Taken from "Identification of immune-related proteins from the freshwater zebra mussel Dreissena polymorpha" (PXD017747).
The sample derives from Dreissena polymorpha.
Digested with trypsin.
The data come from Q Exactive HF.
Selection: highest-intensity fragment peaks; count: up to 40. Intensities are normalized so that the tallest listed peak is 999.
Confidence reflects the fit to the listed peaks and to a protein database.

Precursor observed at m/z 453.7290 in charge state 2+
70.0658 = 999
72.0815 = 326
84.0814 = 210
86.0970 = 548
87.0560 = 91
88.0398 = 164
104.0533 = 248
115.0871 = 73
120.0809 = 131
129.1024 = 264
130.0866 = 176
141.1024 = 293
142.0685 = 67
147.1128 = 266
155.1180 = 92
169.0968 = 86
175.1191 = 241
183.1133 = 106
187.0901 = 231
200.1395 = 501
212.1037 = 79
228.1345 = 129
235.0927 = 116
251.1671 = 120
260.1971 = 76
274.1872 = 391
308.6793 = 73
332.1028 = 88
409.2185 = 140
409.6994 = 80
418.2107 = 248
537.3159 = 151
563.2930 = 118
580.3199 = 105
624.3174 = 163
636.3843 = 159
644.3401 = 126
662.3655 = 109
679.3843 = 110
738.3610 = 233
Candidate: APNGC[Carbamidomethyl]FLK
Confidence: confident
Other candidates: none close
Modifications: carbamidomethylation on C5 | Molecular formula: C40H63N11O11S | Error: +0.6 ppm | Explained intensity: 51% | Bonds covered: 5 of 7 | Protein: Fascin (DPMN_023724, A0A9D4LMM8) | Protein positions: 465-472 | Observed mass: 905.443 Da | Residues the ladder does not order: G4-F6
Peak labels:
| m/z | ion |
|---|---|
| 70.0658 | imm. P |
| 84.0814 | imm. K-NH3 |
| 86.0970 | imm. L/I |
| 87.0560 | imm. N |
| 120.0809 | imm. F |
| 129.1024 | y1-H2O |
| 130.0866 | y1-NH3 |
| 141.1024 | a2 |
| 147.1128 | y1 |
| 169.0968 | b2 |
| 212.1037 | PN internal |
| 260.1971 | y2 |
| 332.1028 | NGC[Carbamidomethyl] internal |
| 409.6994 | y7-NH3^2 |
| 418.2107 | y7^2 |
| 624.3174 | y5 |
| 738.3610 | y6 |